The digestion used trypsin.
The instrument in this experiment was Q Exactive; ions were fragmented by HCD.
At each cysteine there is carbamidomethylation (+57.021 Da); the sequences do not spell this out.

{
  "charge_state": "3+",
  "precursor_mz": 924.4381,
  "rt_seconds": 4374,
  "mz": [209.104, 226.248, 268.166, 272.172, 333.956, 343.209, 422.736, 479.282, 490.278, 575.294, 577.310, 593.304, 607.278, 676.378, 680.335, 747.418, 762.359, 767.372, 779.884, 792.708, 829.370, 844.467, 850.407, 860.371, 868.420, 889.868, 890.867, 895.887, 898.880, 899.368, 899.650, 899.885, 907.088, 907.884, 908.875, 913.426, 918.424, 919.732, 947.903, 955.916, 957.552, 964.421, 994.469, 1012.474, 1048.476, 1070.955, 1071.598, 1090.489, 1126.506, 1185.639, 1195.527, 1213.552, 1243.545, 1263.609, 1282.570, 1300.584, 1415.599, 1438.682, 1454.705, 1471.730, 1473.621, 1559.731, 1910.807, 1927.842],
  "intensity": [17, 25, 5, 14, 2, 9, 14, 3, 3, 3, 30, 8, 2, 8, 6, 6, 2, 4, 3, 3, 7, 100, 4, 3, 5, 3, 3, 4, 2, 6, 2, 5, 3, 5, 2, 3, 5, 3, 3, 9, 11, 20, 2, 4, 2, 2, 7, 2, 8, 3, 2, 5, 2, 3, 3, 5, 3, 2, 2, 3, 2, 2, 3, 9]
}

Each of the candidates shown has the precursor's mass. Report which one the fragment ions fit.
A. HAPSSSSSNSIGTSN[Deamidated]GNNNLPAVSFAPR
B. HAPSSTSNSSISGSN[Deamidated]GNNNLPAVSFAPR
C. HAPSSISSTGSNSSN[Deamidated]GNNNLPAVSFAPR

Best fit: C

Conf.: probable, 95%
What each peak is:
209.104 b2
268.166 int PAV
272.172 y2
343.209 y3
422.736 y8(2+)
479.282 y9(2+)
490.278 y4
575.294 b6-H2O
577.310 y5
593.304 b6
607.278 b13(2+)
676.378 y6
680.335 b7
747.418 y7
767.372 b8
779.884 y15(2+)
844.467 y8
850.407 b9-H2O
868.420 b9
898.880 b19-H2O(2+)
899.368 b19-NH3(2+)
907.884 b19(2+)
918.424 precursor-H2O(3+)
955.916 b20-NH3(2+)
957.552 y9
964.421 b20(2+)
994.469 b11-H2O
1012.474 b11
1048.476 b22(2+)
1071.598 y10
1126.506 b12
1185.639 y11
1195.527 b13-H2O
1213.552 b13
1282.570 b14-H2O
1300.584 b14
1415.599 b15
1454.705 y14-NH3
1471.730 y14
1910.807 b20-NH3
1927.842 b20